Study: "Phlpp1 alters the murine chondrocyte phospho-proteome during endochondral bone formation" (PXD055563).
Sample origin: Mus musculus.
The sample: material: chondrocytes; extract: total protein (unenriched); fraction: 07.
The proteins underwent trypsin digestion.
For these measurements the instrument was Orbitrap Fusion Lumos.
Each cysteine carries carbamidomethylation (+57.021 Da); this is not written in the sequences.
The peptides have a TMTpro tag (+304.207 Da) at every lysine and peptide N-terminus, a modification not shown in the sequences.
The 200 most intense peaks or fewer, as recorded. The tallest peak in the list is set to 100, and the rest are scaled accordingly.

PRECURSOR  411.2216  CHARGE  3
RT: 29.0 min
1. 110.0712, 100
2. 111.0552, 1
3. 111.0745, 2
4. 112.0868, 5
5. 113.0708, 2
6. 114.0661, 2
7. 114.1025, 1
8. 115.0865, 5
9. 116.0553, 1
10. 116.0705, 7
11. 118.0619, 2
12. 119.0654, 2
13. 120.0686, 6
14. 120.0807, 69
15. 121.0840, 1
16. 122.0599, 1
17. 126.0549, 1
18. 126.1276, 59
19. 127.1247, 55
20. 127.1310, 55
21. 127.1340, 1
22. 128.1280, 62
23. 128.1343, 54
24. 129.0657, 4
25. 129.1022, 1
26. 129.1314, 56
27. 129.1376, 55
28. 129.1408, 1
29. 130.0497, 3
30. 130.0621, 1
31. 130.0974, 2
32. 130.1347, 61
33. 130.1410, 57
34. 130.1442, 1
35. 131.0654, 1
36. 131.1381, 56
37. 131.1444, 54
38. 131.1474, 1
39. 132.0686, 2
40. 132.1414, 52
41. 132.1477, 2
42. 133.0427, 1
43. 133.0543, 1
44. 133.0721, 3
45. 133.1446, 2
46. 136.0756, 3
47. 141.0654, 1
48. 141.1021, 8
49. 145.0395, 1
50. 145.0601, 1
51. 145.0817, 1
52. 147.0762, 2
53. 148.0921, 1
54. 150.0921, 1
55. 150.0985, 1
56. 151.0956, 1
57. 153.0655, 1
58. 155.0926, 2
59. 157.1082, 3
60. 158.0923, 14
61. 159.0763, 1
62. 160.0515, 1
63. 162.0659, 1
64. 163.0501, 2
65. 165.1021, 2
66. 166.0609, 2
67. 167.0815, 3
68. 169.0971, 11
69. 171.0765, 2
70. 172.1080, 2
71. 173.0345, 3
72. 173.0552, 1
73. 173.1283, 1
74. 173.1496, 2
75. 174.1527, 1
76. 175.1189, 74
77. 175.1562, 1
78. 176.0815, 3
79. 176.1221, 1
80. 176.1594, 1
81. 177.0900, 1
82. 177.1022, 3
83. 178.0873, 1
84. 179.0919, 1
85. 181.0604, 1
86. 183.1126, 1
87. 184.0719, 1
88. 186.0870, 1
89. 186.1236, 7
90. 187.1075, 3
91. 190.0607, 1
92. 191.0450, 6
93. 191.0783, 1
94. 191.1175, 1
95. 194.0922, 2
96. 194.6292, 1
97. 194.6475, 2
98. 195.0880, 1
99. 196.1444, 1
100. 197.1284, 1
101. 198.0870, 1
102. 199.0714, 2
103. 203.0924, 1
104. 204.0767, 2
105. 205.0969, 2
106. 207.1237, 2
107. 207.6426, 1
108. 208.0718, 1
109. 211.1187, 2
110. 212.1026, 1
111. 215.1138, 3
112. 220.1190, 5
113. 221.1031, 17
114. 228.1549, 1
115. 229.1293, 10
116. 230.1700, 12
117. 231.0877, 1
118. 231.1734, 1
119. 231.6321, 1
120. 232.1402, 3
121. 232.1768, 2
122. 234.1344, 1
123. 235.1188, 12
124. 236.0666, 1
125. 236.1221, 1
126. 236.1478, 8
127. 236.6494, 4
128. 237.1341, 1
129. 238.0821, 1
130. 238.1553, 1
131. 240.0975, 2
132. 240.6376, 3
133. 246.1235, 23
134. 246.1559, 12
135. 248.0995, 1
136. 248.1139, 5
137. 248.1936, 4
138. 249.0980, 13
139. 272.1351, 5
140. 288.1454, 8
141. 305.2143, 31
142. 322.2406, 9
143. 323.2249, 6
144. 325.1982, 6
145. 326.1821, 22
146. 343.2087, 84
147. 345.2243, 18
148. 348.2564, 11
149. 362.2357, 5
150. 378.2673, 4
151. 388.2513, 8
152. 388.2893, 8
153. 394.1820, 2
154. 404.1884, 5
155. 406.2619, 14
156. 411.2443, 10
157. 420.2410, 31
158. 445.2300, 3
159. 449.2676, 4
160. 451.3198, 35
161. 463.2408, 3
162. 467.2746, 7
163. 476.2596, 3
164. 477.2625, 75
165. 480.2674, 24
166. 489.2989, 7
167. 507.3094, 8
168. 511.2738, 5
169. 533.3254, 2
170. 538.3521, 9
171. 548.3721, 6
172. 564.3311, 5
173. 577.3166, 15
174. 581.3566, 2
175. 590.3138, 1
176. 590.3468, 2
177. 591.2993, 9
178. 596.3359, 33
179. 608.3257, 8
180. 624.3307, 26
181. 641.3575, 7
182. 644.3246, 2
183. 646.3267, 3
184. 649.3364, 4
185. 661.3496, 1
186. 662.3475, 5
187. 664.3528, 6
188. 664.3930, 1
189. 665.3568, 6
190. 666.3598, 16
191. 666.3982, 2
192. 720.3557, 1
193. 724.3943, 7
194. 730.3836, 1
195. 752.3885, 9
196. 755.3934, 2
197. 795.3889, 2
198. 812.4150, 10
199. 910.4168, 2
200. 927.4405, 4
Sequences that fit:
1. DGFQHPAR, very high
Modified residues: only the fixed ones; Chemical formula: C48[13C]7H83N15[15N]2O15; Protein: Cell division cycle and apoptosis regulator protein 1 (Ccar1, Q8CH18)
Peak assignments: 175.1189 is y1; 246.1559 is y2; 343.2087 is y3; 172.1080 is y3++; 480.2674 is y4; 240.6376 is y4++; 608.3257 is y5; 755.3934 is y6; 812.4150 is y7; 420.2410 is b1; 477.2625 is b2; 624.3307 is b3; 752.3885 is b4; 445.2300 is b5++; 157.1082 is y1-H2O; 158.0923 is y1-NH3; 229.1293 is y2-NH3; 325.1982 is y3-H2O; 326.1821 is y3-NH3; 463.2408 is y4-NH3; 591.2993 is y5-NH3; 795.3889 is y7-NH3; 449.2676 is a2; 596.3359 is a3; 724.3943 is a4; 141.1021 is PA-CO internal; 169.0971 is PA internal; 177.1022 is GF-CO internal; 205.0969 is GF internal; 207.1237 is HP-CO internal; 235.1188 is HP internal; 110.0712 is imm. H; 112.0868 is imm. R-NH3; 120.0807 is imm. F; 305.2143 is tag ion; 126.1276 is tag reporter; 127.1247 is tag reporter; 127.1310 is tag reporter; 127.1340 is tag reporter; 128.1280 is tag reporter; 128.1343 is tag reporter; 129.1314 is tag reporter; 129.1376 is tag reporter; 129.1408 is tag reporter; 130.1347 is tag reporter; 130.1410 is tag reporter; 130.1442 is tag reporter; 131.1381 is tag reporter; 131.1444 is tag reporter; 131.1474 is tag reporter; 132.1414 is tag reporter; 132.1477 is tag reporter; 133.1446 is tag reporter; 111.0745 is imm. H 13C; 121.0840 is imm. F 13C; 176.1221 is y1 13C; 236.1221 is HP internal 13C